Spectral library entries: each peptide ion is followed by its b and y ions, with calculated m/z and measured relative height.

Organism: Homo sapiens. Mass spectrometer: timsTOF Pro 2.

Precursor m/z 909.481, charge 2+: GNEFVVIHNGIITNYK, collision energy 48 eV
1) 1394.743,0.251 b13
2) 1293.695,0.268 b12
3) 1172.642,0.743 y10
4) 1067.527,0.251 b10
5) 1059.558,0.634 y9
6) 922.499,1.000 y8
7) 808.456,0.530 y7
8) 759.404,0.459 b7
9) 646.320,0.667 b6
10) 638.351,0.459 y5
11) 547.251,0.481 b5
12) 525.267,0.656 y4
13) 448.183,0.612 b4
14) 301.114,0.524 b3

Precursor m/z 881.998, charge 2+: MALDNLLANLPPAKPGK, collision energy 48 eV
1) 1218.757,0.166 y12
2) 1105.673,0.202 y11
3) 1069.571,0.394 b10
4) 992.589,0.354 y10
5) 956.487,0.332 b9
6) 921.552,0.267 y9
7) 807.509,0.462 y8
8) 771.407,0.227 b7
9) 694.425,0.599 y7
10) 658.323,0.419 b6
11) 597.372,0.336 y6
12) 500.319,0.271 y5
13) 429.282,0.285 y4
14) 301.187,1.000 y3

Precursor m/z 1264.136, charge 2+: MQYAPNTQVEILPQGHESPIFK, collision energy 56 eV
1) 1670.821,0.318 b15
2) 1494.795,0.224 y13
3) 1388.688,0.259 b12
4) 1275.604,0.435 b11
5) 1252.668,0.194 y11
6) 1162.520,0.453 b10
7) 1139.584,0.953 y10
8) 1033.477,0.541 b9
9) 934.409,0.206 b8
10) 914.473,0.659 y8
11) 857.452,0.347 y7
12) 806.350,0.365 b7
13) 705.302,0.335 b6
14) 591.350,0.488 y5
15) 591.260,0.424 b5
16) 504.318,0.535 y4
17) 494.207,1.000 b4
18) 423.170,0.529 b3

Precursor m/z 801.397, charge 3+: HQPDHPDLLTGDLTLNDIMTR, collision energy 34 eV
1) 1462.757,0.474 y13
2) 1349.673,0.451 y12
3) 1248.625,0.284 y11
4) 1211.580,0.274 b11
5) 1191.604,0.447 y10
6) 1154.559,0.223 b10
7) 1076.577,0.447 y9
8) 1069.033,0.493 y19++
9) 1053.511,0.395 b9
10) 963.493,0.451 y8
11) 940.427,0.516 b8
12) 894.464,0.572 y16++
13) 862.445,0.288 y7
14) 770.873,0.405 b14++
15) 749.361,0.349 y6
16) 731.882,0.447 y13++
17) 720.349,0.772 b13++
18) 663.807,0.525 b12++
19) 635.318,0.321 y5
20) 615.263,0.474 b5
21) 606.294,0.595 b11++
22) 596.306,0.312 y10++
23) 577.783,0.619 b10++
24) 527.259,0.349 b9++
25) 520.291,0.288 y4
26) 482.250,0.591 y8++
27) 470.717,0.516 b8++
28) 414.175,0.419 b7++
29) 407.207,0.451 y3
30) 276.167,0.582 y2
31) 266.125,1.000 b2

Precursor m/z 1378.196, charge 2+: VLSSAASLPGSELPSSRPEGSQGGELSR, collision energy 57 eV
1) 1272.629,0.535 y12
2) 833.411,0.772 y8
3) 616.330,1.000 b7
4) 458.261,0.623 b5
5) 375.235,0.842 y3

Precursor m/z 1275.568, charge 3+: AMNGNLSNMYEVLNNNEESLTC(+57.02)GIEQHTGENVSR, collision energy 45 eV
1) 1512.177,0.781 y26++
2) 1300.604,0.360 y23++
3) 1251.070,0.848 y22++
4) 1194.528,0.674 y21++
5) 1137.506,1.000 y20++
6) 1096.455,0.551 b10
7) 958.942,0.455 y17++
8) 794.363,0.708 y14++
9) 762.374,0.506 y7
10) 688.308,0.354 b7
11) 601.276,0.382 b6
12) 514.249,0.854 y9++
13) 374.149,0.494 b4

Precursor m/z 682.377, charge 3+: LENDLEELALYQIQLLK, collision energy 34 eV
1) 1303.642,0.251 b11
2) 1202.751,0.032 y10
3) 1089.667,0.586 y9
4) 1027.494,0.187 b9
5) 1018.630,0.424 y8
6) 956.457,0.300 b8
7) 905.545,1.000 y7
8) 843.373,0.530 b7
9) 742.482,0.551 y6
10) 714.330,0.382 b6
11) 614.424,0.512 y5
12) 585.288,0.399 b5
13) 509.818,0.350 y8++
14) 501.340,0.456 y4
15) 472.204,0.555 b4
16) 373.281,0.212 y3
17) 357.177,0.318 b3
18) 260.197,0.343 y2

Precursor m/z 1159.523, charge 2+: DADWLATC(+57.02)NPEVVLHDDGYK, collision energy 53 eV
1) 847.394,1.000 y7
2) 773.346,0.366 b7
3) 734.310,0.588 y6
4) 672.299,0.901 b6
5) 601.262,0.771 b5